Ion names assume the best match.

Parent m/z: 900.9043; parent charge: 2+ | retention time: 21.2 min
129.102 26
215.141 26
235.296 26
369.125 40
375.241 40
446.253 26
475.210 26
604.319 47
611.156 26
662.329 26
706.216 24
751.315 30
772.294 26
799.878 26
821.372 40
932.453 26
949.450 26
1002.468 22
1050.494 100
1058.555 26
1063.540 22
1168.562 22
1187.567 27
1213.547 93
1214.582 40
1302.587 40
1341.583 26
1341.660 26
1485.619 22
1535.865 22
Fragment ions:
446.253  y4
604.319  y6 +SA
821.372  y8 +GC(+57.02)
949.450  y9 +Q
475.210  y9++
1050.494  y10 +T
1213.547  y11 +Y
1341.583  y12 +Q
799.878  y15++ +SGL
751.315  b7
129.102  y1-H2O
662.329  y12-H2O++
Interpretation: DSSGLQYTQGC(+57.02)SAALDK
Match probability: 0.99
PTMs: carbamidomethylation on C11; Elemental formula: C73H117N21O30S; Share of listed intensity explained: 49%; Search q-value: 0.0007; Order not fixed by the main ion series: D1-S2, S3-L5, G10-C11, S12-A13, A14-K17

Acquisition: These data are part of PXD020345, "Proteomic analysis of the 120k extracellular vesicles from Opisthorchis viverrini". Organism of origin: Opisthorchis viverrini. Experimental condition: material: 120k extracellular vesicles from adult worm excretory/secretory products; medium: RPMI 1640 with 1% glucose; extract: intravesicular cargo proteins (sonication release); fraction: gel slice 2. Digestion enzyme: trypsin. For these measurements the instrument was TripleTOF 6600.